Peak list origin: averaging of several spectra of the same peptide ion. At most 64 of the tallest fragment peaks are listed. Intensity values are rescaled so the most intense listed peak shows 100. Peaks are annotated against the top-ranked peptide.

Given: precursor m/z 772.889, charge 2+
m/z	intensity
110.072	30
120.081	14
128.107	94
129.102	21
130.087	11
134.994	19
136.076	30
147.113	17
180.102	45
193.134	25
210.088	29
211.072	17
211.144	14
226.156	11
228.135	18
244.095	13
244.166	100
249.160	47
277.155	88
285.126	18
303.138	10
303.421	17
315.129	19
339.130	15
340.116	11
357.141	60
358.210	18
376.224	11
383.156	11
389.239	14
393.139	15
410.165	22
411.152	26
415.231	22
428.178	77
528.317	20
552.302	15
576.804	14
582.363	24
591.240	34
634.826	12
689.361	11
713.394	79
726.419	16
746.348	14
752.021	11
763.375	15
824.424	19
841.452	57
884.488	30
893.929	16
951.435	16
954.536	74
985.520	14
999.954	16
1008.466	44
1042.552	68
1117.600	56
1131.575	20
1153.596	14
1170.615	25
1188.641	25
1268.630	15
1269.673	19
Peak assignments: [(147.113, "y1"), (244.166, "y2"), (358.210, "y3"), (415.231, "y4"), (528.317, "y5"), (713.394, "y7"), (841.452, "y8"), (954.536, "y9"), (1117.600, "y10"), (1188.641, "y11"), (357.141, "b3"), (428.178, "b4"), (591.240, "b5"), (129.102, "y1-18"), (130.087, "y1-17"), (226.156, "y2-18"), (824.424, "y8-17"), (210.088, "b2-18"), (211.072, "b2-17"), (339.130, "b3-18"), (340.116, "b3-17"), (410.165, "b4-18"), (411.152, "b4-17"), (244.095, "internal-NE"), (249.160, "internal-YL-28"), (277.155, "internal-YL"), (315.129, "internal-NEA"), (136.076, "Y immonium")]
What it could be:
- [+42.0106]-ANEAYLQGQLGNPK	near certain, 99%
Calculated mass: 1543.7631 Da
Share of listed intensity explained: 57%
Cleavages seen: 10 of 13
Stretches of unproven order: A1-E3, G8-Q9

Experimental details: This sample is of Escherichia coli origin. Fragmentation technique: HCD.